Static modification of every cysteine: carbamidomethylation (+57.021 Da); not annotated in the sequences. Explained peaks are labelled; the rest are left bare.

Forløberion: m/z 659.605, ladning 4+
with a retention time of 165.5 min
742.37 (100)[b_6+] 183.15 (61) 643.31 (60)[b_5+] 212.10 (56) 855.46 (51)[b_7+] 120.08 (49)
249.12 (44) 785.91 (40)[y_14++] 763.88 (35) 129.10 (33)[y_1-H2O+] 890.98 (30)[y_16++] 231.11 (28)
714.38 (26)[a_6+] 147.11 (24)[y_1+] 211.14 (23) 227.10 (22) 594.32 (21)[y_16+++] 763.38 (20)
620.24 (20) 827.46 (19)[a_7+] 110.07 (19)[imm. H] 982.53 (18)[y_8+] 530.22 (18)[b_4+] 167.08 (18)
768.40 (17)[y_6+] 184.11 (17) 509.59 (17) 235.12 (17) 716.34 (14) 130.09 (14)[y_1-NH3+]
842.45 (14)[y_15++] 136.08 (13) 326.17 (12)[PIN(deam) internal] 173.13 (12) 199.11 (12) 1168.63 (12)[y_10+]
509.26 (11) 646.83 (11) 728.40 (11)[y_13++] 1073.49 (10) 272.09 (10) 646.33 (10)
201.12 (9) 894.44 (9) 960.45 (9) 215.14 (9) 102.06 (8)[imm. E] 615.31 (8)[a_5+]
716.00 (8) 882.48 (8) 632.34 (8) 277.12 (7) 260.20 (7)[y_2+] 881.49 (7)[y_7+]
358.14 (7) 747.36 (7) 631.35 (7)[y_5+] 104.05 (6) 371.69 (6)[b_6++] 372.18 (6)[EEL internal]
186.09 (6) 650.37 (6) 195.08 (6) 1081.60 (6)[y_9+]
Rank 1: RDEELVLPIN(deam)SSLSVTLHQDQLK
Confidence in the match: confident
PTMs: deamidation on N10; Protein match: Diphosphomevalonate decarboxylase (MVD, P53602); Protein positions: 27-49; Measured neutral mass: 2634.391 Da

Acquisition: Species: Homo sapiens. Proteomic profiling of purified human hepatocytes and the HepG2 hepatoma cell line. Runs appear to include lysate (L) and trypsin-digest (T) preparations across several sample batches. Enzyme: trypsin. Ion dissociation was performed by HCD.